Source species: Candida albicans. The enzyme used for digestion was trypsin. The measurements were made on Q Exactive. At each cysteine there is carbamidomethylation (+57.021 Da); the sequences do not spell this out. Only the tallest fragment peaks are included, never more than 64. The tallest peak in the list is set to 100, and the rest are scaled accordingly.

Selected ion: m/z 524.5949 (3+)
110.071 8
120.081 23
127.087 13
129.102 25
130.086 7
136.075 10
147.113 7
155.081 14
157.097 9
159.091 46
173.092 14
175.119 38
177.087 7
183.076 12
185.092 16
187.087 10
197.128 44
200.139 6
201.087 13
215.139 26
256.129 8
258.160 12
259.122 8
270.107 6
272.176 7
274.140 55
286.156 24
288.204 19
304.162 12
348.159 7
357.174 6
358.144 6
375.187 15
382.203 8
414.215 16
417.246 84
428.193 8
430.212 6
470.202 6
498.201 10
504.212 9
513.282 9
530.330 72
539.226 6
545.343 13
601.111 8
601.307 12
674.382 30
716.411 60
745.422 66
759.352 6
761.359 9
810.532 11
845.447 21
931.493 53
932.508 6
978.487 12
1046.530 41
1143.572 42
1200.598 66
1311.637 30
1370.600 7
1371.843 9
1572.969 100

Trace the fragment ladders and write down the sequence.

The precursor has m/z 524.5949 and charge 3+, which gives a neutral mass of 1570.763 Da.

y ladder, starting at 19.018 for water plus a proton, read from the C-terminus:
y1 175.119: +156.101 = R
y2 288.204: +113.085 = L/I
y3 417.246: +129.042 = E
y4 545.343: +128.097 = K
y5 674.382: +129.039 = E
y6 745.422: +71.040 = A
y7 931.493: +186.071 = W
y8 1046.530: +115.037 = D
y9 1143.572: +97.042 = P
y10 1200.598: +57.026 = G
Remaining mass between the last y ion and MH+: 371.17 = unidentified residues

Reading, N- to C-terminus: (371.17 Da)GPDWAEKELR (unresolved stretches are given as masses). I and L are not distinguished.

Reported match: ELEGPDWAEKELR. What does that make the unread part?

The gap of 371.17 is ELE, calculated 371.169.
Peptide mass: 1570.763 Da (calculated).

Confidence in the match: firm, 99%
Peak annotations: 417.246: y3 | 745.422: y6 | 1200.598: y10 | 931.493: y7 | 159.091: imm(W) | 1143.572: y9 | 1046.530: y8 | 175.119: y1 | 1311.637: y11-H2O | 674.382: y5 | 215.139: a2 | 288.204: y2 | 155.081: internal GP | 173.092: internal AE-CO | 545.343: y4 | 127.087: internal GP-CO | 201.087: internal AE | 183.076: internal AE-H2O | 470.202: internal PDWA | 270.107: internal GPD